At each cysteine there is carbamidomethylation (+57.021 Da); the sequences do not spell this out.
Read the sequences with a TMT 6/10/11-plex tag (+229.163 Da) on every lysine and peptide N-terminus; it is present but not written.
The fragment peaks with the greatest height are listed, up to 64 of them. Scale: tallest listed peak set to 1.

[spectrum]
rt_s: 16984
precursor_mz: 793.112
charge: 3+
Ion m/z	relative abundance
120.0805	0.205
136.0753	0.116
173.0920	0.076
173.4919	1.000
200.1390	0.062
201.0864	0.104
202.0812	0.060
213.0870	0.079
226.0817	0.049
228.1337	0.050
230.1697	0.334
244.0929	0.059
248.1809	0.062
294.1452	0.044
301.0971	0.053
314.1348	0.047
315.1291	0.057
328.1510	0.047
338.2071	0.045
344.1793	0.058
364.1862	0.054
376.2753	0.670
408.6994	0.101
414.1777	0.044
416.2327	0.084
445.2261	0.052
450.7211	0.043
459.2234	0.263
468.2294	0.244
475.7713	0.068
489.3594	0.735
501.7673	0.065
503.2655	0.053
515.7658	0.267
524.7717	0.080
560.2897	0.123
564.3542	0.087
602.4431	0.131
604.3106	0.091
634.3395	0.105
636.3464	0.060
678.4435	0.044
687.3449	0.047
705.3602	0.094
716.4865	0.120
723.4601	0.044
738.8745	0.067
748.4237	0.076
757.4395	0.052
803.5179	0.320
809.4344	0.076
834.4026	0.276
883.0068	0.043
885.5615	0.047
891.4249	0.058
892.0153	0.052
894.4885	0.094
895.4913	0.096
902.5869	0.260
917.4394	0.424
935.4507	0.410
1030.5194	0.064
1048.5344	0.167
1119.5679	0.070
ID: ADSTTETIAENIVSNILK
Probability: 99%
Share of listed intensity explained: 56% | Backbone bonds with an ion: 14 of 17
Fragment ions: int. AE-CO at 173.0920; int. NI-CO at 200.1390; int. AE at 201.0864; int. SN at 202.0812; int. EN-H2O at 226.0817; int. NI at 228.1337; intact tag at 230.1697; int. EN at 244.0929; int. AEN at 315.1291; int. ETI at 344.1793; y_1 at 376.2753; b_2 at 416.2327; int. TETI at 445.2261; y_2 at 489.3594; b_3 at 503.2655; y_3 at 602.4431; b_4 at 604.3106; b_5-H2O at 687.3449; b_5 at 705.3602; y_4 at 716.4865; y_5 at 803.5179; b_6 at 834.4026; y_6-NH3 at 885.5615; y_6 at 902.5869; b_7-H2O at 917.4394; b_7 at 935.4507; b_8-H2O at 1030.5194; b_8 at 1048.5344; b_9 at 1119.5679

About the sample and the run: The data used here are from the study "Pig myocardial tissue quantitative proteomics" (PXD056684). The sample under study is from Sus scrofa domesticus. The sample: strain: Large White; material: myocardial tissue. The proteins were cleaved with trypsin. Mass spectrometer: Orbitrap Fusion. Fragmentation method: HCD.